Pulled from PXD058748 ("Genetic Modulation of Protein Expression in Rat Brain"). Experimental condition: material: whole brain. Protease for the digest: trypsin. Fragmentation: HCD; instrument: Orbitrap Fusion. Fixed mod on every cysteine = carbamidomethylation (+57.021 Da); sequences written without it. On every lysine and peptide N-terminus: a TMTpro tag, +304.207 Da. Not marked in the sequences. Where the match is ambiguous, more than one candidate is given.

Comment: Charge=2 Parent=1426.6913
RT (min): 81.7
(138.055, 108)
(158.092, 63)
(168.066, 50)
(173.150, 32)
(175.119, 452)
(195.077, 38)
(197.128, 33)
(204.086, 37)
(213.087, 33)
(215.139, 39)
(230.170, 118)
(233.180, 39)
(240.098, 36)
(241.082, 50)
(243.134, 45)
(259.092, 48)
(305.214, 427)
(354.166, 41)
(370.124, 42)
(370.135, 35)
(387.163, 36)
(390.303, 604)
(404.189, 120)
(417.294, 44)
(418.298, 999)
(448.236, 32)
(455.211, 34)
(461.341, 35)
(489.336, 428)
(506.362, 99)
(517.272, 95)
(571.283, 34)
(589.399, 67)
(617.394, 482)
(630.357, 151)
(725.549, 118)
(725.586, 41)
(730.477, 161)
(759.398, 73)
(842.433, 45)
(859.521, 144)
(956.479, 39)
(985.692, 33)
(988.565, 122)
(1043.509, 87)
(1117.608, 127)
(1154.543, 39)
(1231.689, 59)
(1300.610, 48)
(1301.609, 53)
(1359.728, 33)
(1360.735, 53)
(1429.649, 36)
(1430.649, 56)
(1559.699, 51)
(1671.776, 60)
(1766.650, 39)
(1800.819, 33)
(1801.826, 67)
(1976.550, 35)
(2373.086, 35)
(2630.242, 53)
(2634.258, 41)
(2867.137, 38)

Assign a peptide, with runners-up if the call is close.
IAQLEEELEEEQSNM[+15.9949]ELLNDR (confidence 99%)

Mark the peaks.
175.119 = y1 +R, 404.189 = y3 +ND, 517.272 = y4 +L, 630.357 = y5 +L, 759.398 = y6 +E, 418.298 = b1 +I, 489.336 = b2 +A, 617.394 = b3 +Q, 730.477 = b4 +L, 859.521 = b5 +E, 988.565 = b6 +E, 1117.608 = b7 +E, 1359.728 = b9 +LE, 158.092 = y1-NH3, 387.163 = y3-NH3, 842.433 = y7-CH4SO, 956.479 = y8-CH4SO, 1043.509 = y9-CH4SO, 1300.610 = y11-CH4SO, 1429.649 = y12-CH4SO, 1671.776 = y14-CH4SO, 1800.819 = y15-CH4SO, 390.303 = a1, 461.341 = a2, 589.399 = a3, 215.139 = int LE-CO, 241.082 = int EE-H2O, 243.134 = int LE, 259.092 = int EE, 305.214 = tag ion, 1301.609 = y11-CH4SO M+1, 1360.735 = b9 M+1, 1430.649 = y12-CH4SO M+1, 1801.826 = y15-CH4SO M+1

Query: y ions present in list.
y1, y3, y4, y5 and y6.

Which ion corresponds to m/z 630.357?
You are looking at y5 at m/z 630.357, which corresponds to the last 5 residues (LLNDR), charge 1+.